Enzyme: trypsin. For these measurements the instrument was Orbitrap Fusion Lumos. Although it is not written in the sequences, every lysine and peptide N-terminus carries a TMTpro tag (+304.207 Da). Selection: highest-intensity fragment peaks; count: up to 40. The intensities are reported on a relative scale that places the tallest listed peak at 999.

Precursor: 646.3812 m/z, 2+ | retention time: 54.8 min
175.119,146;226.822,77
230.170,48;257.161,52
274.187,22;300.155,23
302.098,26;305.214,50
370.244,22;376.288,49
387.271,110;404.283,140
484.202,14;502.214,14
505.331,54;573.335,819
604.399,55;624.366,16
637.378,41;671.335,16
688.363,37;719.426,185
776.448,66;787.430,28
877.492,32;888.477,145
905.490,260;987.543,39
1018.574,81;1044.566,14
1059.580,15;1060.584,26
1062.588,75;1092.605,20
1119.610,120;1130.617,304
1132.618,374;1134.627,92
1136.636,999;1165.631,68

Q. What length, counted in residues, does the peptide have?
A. 9 residues.

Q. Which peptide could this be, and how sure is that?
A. VTVDGEIVR (high, 99%)

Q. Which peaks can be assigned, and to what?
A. 175.119 y(1), 257.161 y(2)-NH3, 274.187 y(2), 300.155 int GEI, 302.098 int DGE, 305.214 intact tag, 370.244 y(3)-NH3, 376.288 a(1), 387.271 y(3), 404.283 b(1), 505.331 b(2), 573.335 y(5), 604.399 b(3), 637.378 precursor-H2O²⁺, 671.335 y(6)-NH3, 688.363 y(6), 719.426 b(4), 776.448 b(5), 787.430 y(7), 877.492 a(6), 888.477 y(8), 905.490 b(6), 1018.574 b(7)

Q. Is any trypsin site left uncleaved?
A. Zero.

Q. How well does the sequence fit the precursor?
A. Against the calculated m/z of 646.3807, the error is +0.8 ppm.